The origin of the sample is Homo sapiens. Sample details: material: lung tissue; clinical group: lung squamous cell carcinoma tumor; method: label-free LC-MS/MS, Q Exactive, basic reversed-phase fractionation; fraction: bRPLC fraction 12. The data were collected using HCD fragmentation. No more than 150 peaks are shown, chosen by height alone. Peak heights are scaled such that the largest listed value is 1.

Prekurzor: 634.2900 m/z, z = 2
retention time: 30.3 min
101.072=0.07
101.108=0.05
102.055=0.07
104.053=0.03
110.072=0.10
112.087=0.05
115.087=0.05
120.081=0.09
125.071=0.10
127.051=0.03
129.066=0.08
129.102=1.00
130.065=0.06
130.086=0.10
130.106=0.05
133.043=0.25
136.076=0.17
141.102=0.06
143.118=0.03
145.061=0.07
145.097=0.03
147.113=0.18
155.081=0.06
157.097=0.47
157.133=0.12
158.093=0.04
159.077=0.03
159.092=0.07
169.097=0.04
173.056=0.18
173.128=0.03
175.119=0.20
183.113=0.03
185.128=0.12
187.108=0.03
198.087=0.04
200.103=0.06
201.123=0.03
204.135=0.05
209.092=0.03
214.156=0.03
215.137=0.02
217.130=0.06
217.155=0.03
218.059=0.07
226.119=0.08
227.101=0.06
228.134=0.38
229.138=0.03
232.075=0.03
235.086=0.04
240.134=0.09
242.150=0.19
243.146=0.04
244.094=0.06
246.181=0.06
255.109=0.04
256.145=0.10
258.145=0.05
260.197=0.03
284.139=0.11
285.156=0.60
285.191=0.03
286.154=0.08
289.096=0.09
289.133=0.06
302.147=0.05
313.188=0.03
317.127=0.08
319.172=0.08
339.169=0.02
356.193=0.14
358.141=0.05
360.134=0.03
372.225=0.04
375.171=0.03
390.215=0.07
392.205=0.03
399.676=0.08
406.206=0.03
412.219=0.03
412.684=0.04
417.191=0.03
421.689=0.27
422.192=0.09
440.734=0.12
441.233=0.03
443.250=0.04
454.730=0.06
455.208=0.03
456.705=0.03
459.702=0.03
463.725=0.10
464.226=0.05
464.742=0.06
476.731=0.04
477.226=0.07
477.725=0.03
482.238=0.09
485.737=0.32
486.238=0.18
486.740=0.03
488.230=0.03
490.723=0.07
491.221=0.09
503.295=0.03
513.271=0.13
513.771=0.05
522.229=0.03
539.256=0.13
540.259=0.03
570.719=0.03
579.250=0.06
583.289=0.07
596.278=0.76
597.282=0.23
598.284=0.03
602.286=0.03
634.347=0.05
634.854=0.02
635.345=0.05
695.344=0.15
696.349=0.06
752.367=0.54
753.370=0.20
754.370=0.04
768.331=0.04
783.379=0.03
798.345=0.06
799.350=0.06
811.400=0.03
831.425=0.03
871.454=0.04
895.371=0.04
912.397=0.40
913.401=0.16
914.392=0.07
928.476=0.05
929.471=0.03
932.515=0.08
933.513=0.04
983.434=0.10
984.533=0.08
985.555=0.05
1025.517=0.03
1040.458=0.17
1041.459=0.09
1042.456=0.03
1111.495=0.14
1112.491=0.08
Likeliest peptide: (+43.01)-LAGAC(+57.02)GVGGYGSR - 90%
Mods: carbamylation on the N-terminus and carbamidomethylation on C5; Formula: C51H82N18O18S; Calculated monoisotopic mass: 1266.5775 Da; Error: -9.5 ppm; Intensity explained: 55%; Cleavages seen: 11 of 12; From protein: Keratin, type II cytoskeletal 5 (KRT5, P13647); Measured neutral mass: 1266.565 Da
Matched peaks:
ion	m/z
internal AG-CO	101.072
R-NH3 immonium	112.087
internal GS-H2O	127.051
internal AG	129.066
a1	129.102
a1 iso1	130.106
C(cam) immonium	133.043
Y immonium	136.076
internal GS	145.061
b1	157.097
y1-NH3	158.093
y1	175.119
internal AGA	200.103
internal C(+57.02)G	218.059
b2	228.134
b2 iso1	229.138
internal AC(+57.02)	232.075
b3	285.156
internal GAC(+57.02)	289.096
y3-NH3	302.147
internal C(+57.02)GV	317.127
y3	319.172
y7-H2O^2	339.169
b4	356.193
internal AGAC(+57.02)	360.134
y9^2	456.705
y4-H2O	464.226
y4	482.238
y5-NH3	522.229
y5	539.256
y5 iso1	540.259
y6-NH3	579.250
y6	596.278
y6 iso1	597.282
y6 iso2	598.284
y7	695.344
y7 iso1	696.349
y8	752.367
y8 iso1	753.370
y8 iso2	754.370
y9-NH3	895.371
y9	912.397
y9 iso1	913.401
y10	983.434
y11	1040.458
y11 iso1	1041.459
y11 iso2	1042.456
y12	1111.495
y12 iso1	1112.491